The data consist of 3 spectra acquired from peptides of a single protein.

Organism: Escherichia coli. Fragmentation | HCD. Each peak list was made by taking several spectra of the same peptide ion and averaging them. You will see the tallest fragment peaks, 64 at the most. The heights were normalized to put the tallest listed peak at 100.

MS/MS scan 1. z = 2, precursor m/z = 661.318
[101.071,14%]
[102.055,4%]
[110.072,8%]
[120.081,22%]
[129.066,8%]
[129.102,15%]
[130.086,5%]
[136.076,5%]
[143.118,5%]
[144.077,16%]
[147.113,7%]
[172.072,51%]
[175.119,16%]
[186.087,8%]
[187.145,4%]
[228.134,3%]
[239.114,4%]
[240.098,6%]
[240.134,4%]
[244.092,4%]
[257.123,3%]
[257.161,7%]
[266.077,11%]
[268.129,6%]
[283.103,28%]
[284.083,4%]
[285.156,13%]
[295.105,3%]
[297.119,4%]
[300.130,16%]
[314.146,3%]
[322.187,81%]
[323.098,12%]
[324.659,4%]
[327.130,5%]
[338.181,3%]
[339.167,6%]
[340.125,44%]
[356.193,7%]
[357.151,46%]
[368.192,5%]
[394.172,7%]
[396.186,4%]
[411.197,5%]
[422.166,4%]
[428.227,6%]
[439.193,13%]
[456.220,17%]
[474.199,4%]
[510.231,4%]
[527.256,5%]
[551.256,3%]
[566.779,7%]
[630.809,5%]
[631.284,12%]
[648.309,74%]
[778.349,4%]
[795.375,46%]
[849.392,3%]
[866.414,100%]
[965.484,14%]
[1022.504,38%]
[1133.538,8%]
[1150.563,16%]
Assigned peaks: y1 +R (175.119), y2 +F (322.187), y4 +ND (551.256), y5 +P (648.309), y5(2+) (324.659), y6 +F (795.375), y7 +A (866.414), y8 +V (965.484), y9 +G (1022.504), y10 +Q (1150.563), b1 +(carb)-Q (172.072), b2 +Q (300.130), b3 +G (357.151), b4 +V (456.220), b5 +A (527.256), y5-17 (631.284), y6-17 (778.349), y7-17 (849.392), y10-17 (1133.538), y10-18(2+) (566.779), b2-17 (283.103), b3-17 (340.125), b4-17 (439.193), b5-17 (510.231), a1 (144.077), a4 (428.227), int. QG (186.087), int. GVA (228.134), int. QGV (285.156), int. PND (327.130), int. QGVA (356.193), int. FPND (474.199), imm Q (101.071), imm F (120.081)
What it could be:
1) (carb)-QQGVAFPNDFR - confident

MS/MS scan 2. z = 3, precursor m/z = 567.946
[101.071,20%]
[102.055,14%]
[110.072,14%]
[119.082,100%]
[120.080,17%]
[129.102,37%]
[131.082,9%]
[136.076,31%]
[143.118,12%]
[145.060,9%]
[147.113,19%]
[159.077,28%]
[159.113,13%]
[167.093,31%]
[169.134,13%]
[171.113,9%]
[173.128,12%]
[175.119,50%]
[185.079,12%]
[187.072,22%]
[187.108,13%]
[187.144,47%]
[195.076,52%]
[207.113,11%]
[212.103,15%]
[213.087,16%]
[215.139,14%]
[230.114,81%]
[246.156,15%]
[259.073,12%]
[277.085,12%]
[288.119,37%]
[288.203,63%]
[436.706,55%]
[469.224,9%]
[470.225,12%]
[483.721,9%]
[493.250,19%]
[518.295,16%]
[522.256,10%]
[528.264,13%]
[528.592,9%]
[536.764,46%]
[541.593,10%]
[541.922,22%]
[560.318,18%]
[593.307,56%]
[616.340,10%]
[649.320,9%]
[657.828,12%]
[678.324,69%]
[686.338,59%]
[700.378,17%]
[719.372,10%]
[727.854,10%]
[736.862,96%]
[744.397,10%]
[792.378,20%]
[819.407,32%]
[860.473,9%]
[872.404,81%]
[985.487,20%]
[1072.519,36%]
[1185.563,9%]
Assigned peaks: y1 +R (175.119), y2 +L (288.203), y4 +TE (518.295), y5 +C(cam) (678.324), y6 +H(cam) (872.404), y6(2+) (436.706), y7 +I (985.487), y7(2+) (493.250), y8 +S (1072.519), y8(2+) (536.764), y9(2+) +L (593.307), y10(2+) +E (657.828), y11(2+) +G (686.338), y12(2+) +T (736.862), b2 +TQ (230.114), y10-17(2+) (649.320), y12-18(2+) (727.854), y13-17(2+) (792.378), b2-18 (212.103), b2-17 (213.087), int. TG-28 (131.082), int. TG (159.077), int. GE (187.072), int. TGE (288.119), imm Q (101.071), imm E (102.055), imm H (110.072)
What it could be:
1) TQTGELSIH(cam)C(cam)TELR - confident

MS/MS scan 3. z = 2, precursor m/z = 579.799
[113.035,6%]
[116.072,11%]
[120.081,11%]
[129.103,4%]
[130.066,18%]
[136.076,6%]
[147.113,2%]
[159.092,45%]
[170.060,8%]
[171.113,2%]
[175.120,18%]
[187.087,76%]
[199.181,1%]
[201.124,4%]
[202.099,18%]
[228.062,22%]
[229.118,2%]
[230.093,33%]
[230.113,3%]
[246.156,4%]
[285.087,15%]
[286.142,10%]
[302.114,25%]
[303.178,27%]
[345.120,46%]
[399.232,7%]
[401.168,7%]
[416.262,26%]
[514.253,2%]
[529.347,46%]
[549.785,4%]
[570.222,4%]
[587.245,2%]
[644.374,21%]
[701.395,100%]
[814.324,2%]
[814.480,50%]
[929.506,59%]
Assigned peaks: y1 +R (175.120), y2 +A (246.156), y3 +G (303.178), y4 +I (416.262), y5 +I (529.347), y6 +D (644.374), y7 +G (701.395), y8 +L (814.480), y9 +D (929.506), b1 +(carb)-W (230.093), b2 +D (345.120), y4-17 (399.232), a1 (202.099), int. LG (171.113), int. DL-28 (201.124), int. DL (229.118), int. DLG (286.142), int. DLGD (401.168), imm W (159.092)
What it could be:
1) (carb)-WDLGDIIGAR - confident

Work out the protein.
Lysine--tRNA ligase, heat inducible (lysU, P0A8N5).

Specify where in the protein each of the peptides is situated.
QQGVAFPNDFR (31-41), WDLGDIIGAR (116-125), TQTGELSIHCTELR (131-144).

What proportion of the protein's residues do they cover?
35 out of 505 residues (7%).